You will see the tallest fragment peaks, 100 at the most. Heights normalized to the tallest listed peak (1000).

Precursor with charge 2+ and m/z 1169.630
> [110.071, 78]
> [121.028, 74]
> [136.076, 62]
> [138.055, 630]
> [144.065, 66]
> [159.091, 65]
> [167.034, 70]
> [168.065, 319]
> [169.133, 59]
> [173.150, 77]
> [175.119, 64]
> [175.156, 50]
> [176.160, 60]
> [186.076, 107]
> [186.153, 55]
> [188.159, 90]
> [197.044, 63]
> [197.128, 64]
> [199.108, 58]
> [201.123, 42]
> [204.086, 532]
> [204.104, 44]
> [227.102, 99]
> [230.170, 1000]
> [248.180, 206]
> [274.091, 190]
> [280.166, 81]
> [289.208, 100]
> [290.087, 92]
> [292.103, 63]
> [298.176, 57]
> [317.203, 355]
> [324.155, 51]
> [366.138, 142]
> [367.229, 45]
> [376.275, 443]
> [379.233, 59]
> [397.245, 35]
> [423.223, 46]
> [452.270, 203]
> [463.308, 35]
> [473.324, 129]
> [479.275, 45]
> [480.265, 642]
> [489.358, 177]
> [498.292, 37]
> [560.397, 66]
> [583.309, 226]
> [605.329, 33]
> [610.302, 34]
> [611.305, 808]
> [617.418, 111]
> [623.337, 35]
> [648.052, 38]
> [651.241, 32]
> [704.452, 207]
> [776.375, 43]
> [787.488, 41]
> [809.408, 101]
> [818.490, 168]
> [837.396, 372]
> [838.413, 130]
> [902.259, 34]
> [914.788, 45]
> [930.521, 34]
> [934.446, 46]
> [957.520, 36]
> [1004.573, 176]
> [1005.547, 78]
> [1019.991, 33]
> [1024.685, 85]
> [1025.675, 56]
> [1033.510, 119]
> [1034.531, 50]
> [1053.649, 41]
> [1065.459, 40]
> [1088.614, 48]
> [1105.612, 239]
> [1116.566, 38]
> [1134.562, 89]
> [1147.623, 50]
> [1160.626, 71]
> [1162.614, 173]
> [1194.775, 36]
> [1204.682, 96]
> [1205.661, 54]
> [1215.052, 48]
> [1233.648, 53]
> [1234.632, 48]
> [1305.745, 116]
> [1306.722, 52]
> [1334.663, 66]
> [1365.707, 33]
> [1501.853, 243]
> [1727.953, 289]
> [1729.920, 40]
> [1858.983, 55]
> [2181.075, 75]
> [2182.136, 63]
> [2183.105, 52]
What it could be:
1. [+229.1629]-SYMPEPVTVTWNSGALK[+229.1629], probability 0.99
Mods: a TMT 6/10/11-plex tag on the N-terminus and a TMT 6/10/11-plex tag on K17; Calculated monoisotopic mass: 2337.2444 Da; Explained intensity: 60%; Bonds covered: 15 of 16; Measured neutral mass: 2337.245 Da; Cleavage: one end was not made by the enzyme; Stretches of unproven order: P4-E5
Assigned peaks: 376.275 (y1); 489.358 (y2); 560.397 (y3); 617.418 (y4); 704.452 (y5); 818.490 (y6); 1004.573 (y7); 1105.612 (y8); 1204.682 (y9); 1305.745 (y10); 1501.853 (y12); 1727.953 (y14); 1858.983 (y15); 317.203 (b1); 480.265 (b2); 611.305 (b3); 837.396 (b5); 934.446 (b6); 1033.510 (b7); 1134.562 (b8); 1233.648 (b9); 1334.663 (b10); 1116.566 (b8-H2O); 289.208 (a1); 452.270 (a2); 583.309 (a3); 809.408 (a5); 1160.626 (parent-H2O++); 169.133 (int PV-CO); 197.128 (int PV); 199.108 (int PE-CO); 201.123 (int VT); 227.102 (int PE); 280.166 (int PVT-H2O); 298.176 (int PVT); 324.155 (int PEP); 397.245 (int PVTV); 423.223 (int PEPV); 498.292 (int PVTVT); 623.337 (int PEPVTV); 136.076 (imm(Y)); 159.091 (imm(W)); 230.170 (intact tag)

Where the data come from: Species of origin: Bos taurus. The sample: material: serum; time: 12-24 h after calving; mixed groups: retained placenta and physiologic puerperium samples plus pooled internal standard. Protease for the digest: trypsin. Run on Q Exactive.